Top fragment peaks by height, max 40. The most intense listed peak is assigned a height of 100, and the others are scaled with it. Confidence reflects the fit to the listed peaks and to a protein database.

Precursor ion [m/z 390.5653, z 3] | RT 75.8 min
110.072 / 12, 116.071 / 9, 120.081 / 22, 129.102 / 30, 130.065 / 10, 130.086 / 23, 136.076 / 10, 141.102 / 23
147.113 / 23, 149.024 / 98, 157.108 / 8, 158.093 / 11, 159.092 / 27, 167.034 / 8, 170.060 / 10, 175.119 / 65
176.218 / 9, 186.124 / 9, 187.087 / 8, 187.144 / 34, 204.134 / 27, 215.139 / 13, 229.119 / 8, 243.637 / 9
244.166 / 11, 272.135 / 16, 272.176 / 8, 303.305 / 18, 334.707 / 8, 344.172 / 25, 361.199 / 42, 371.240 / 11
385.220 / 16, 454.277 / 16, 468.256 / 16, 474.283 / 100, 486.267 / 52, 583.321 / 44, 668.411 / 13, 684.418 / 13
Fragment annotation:
157.108,y1-H2O
158.093,y1-NH3
159.092,Imm-W
175.119,y1
186.124,b3++
187.144,a2
215.139,b2
243.637,b4++
272.135,int(RD)
344.172,y2-NH3
361.199,y2
371.240,b3
385.220,int(IRD)
468.256,b4-H2O
474.283,y3
486.267,b4
583.321,b5
684.418,y5
Proposed peptide: TIRDPILWR
Reliability: 99%
Close rivals: none found
Modifications: none
Precursor mass error: +2.0 ppm
Bonds covered: 7 of 8
Protein match: F-box only protein 4 (Fbxo4, Q8CHQ0)
Observed mass: 1168.674 Da

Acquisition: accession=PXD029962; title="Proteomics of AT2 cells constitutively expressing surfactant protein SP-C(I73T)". The sample was taken from Mus musculus. Experimental condition: strain: C57BL/6J; material: isolated lung alveolar type 2 cells; genotype: Sftpc I73T knock-in with Emc3 deletion in AT2 cells (I73T/CreERT;Emc3 flox/flox). The protease here was trypsin. Mass spectrometer Q Exactive HF, fragmentation HCD.